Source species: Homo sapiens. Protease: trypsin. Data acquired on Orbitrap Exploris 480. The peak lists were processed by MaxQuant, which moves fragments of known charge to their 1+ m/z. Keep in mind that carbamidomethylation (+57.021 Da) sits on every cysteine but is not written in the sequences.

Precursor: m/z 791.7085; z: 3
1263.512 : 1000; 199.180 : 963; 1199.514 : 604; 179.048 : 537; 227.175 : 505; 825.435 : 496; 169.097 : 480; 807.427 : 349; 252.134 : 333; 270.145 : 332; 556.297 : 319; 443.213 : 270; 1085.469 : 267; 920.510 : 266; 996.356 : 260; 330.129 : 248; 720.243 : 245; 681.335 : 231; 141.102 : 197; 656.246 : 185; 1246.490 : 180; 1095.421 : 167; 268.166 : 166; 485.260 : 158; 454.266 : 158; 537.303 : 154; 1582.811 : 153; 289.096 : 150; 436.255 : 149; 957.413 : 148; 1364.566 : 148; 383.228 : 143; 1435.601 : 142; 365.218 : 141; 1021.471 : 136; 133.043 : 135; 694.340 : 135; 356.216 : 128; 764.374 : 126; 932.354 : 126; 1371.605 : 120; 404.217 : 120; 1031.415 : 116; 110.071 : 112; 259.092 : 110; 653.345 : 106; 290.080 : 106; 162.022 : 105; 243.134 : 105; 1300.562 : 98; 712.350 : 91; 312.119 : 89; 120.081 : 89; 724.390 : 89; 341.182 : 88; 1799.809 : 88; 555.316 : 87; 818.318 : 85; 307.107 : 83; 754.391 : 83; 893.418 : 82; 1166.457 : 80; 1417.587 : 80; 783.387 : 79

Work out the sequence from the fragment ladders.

The uncharged mass of the precursor at m/z 791.7085 (3+) is 2372.104 Da.

y ions read from the C-terminal end; the starting point is water plus a proton (19.018):
y1 179.048: +160.030 = C(+57.02)
y2 307.107: +128.059 = Q
y(n) 720.243: +413.136 = an open gap
y(n) 996.356: +276.113 = maybe E + F; order not shown
y(n) 1095.421: +99.065 = V
y(n) 1166.457: +71.036 = A
y(n) 1263.512: +97.055 = P
y(n) 1364.566: +101.054 = T
y(n) 1435.601: +71.035 = A
Remainder from the last y ion to MH+: 937.51 = an open gap

b series (read from the N-terminus; start 1.007, a proton):
b2 227.175: +226.168 = perhaps L/I + L/I
b3 356.216: +129.041 = E
b4 485.260: +129.044 = E
b5 556.297: +71.037 = A
b6 653.345: +97.048 = P
b7 724.390: +71.045 = A
b8 825.435: +101.045 = T

The complement of y 1435.601 lies 113.08 from b 825.435: L/I

That gives [226.168]EEAPATLATPAV[276.113][413.136]QC; these steps do not settle the rest. Mass does not tell L from I, so L stands for either.

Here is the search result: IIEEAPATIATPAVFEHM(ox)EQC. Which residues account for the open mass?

The gap of 226.168 is II, calculated 226.168.
The gap of 276.113 is FE, calculated 276.111.
The gap of 413.136 is HM(ox)E, calculated 413.137.
Total: 2372.103 Da calculated, 2372.104 Da from the precursor.

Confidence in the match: very high, 98%
Fragment ions: 1263.51 [y10] | 199.18 [a2] | 1199.51 [y10-CH4SO] | 179.05 [y1] | 227.18 [b2] | 825.44 [b8] | 169.10 [internal-AP] | 807.43 [b8-H2O] | 252.13 [internal-PAT-H2O] | 270.15 [internal-PAT] | 556.30 [b5] | 443.21 [internal-IEEA] | 920.51 [b9-H2O] | 996.36 [y7] | 330.13 [internal-EEA] | 720.24 [y5] | 681.34 [internal-PAVFEH] | 141.10 [internal-AP-CO] | 656.25 [y5-CH4SO] | 1246.49 [y10-NH3] | 1095.42 [y8] | 268.17 [internal-PAV] | 485.26 [b4] | 454.27 [internal-PATIA] | 289.10 [y2-H2O] | 1364.57 [y11] | 383.23 [internal-PATI] | 1435.60 [y12] | 133.04 [Imm-C(cam)] | 356.22 [b3] | 932.35 [y7-CH4SO] | 1371.61 [y12-CH4SO] | 110.07 [Imm-H] | 259.09 [internal-EE] | 653.35 [b6] | 290.08 [y2-NH3] | 243.13 [internal-IE] | 1300.56 [y11-CH4SO] | 312.12 [internal-EEA-H2O] | 120.08 [Imm-F] | 724.39 [b7] | 341.18 [internal-APAT] | 1799.81 [y16-H2O] | 555.32 [internal-PATIAT] | 307.11 [y2] | 1166.46 [y9] | 1417.59 [y12-H2O]